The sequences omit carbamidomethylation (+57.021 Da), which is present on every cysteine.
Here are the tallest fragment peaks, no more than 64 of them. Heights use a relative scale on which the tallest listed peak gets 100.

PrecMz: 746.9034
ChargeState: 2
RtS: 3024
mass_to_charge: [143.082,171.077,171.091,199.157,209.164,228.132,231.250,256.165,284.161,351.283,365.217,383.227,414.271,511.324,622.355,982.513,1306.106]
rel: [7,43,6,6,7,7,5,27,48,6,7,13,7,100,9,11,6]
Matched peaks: 414.27 y4, 511.32 y5, 982.51 y9, 171.08 b2, 284.16 b3, 383.23 b4, 622.36 y6-NH3, 365.22 b4-H2O, 143.08 a2, 256.17 a3, 228.13 int(VQ)
Plausible peptides:
* (+42.01)-AGIVQEDVQPPGLK | 40%
Measured neutral mass: 1491.792 Da

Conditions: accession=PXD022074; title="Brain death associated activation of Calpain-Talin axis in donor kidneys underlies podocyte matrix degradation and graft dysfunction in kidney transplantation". The specimen is from Homo sapiens. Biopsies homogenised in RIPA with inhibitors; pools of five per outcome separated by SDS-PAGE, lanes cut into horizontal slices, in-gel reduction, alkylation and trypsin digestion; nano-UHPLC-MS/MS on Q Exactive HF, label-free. Experimental condition: run type: fraction series; material: kidney cortex biopsy, pooled; fraction: gel slice 24. The protease used was trypsin. MS instrument: Q Exactive HF.